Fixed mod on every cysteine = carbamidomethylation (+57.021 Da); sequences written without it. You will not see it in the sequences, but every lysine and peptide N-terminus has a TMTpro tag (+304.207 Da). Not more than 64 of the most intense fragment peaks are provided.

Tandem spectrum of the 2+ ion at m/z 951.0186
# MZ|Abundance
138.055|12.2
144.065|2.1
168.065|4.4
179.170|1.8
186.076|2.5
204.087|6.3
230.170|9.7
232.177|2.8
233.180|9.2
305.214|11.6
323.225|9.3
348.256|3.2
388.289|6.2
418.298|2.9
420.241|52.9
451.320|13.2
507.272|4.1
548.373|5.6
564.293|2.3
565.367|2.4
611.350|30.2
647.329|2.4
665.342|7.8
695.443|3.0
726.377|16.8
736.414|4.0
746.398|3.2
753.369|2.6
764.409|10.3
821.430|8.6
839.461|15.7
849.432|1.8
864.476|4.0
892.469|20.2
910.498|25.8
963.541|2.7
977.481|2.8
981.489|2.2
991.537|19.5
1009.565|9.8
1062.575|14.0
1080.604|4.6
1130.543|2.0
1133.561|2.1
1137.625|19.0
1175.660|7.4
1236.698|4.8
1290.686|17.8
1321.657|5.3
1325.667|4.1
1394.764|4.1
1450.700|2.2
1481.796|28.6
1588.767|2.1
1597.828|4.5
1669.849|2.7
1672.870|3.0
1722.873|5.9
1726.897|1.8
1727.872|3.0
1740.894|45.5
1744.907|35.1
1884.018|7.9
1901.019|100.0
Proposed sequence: N(+0.98)SGTVGAVALDCK - 99%
Modifications: deamidation on N1; Chemical formula: C68[13C]14H139N17[15N]4O27S; Precursor error: +0.3 ppm; Cleavages seen: 12 of 12; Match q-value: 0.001; From protein: Isoaspartyl peptidase/L-asparaginase (Asrgl1, Q8VI04); Neutral mass: 1900.023 Da; Residues whose order the peaks leave open: none
Peaks accounted for:
305.214 tag ion
420.241 b1+
451.320 y1+
507.272 b2+
564.293 b3+
611.350 y2+
647.329 b4-H2O+
665.342 b4+
726.377 y3+
736.414 a5+
746.398 b5-H2O+
764.409 b5+
821.430 b6+
839.461 y4+
864.476 a7+
892.469 b7+
910.498 y5+
963.541 a8+
991.537 b8+
1009.565 y6+
1062.575 b9+
1080.604 y7+
1137.625 y8+
1175.660 b10+
1236.698 y9+
1290.686 b11+
1394.764 y11+
1481.796 y12+
1901.019 precursor+

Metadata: Source organism: Rattus norvegicus. Recorded for this sample: material: hippocampus; time: aged (70 weeks old at start); tmt mix: ethanol gavage and water gavage rats; fraction: 22. Enzyme: trypsin. Spectrometer: Q Exactive HF.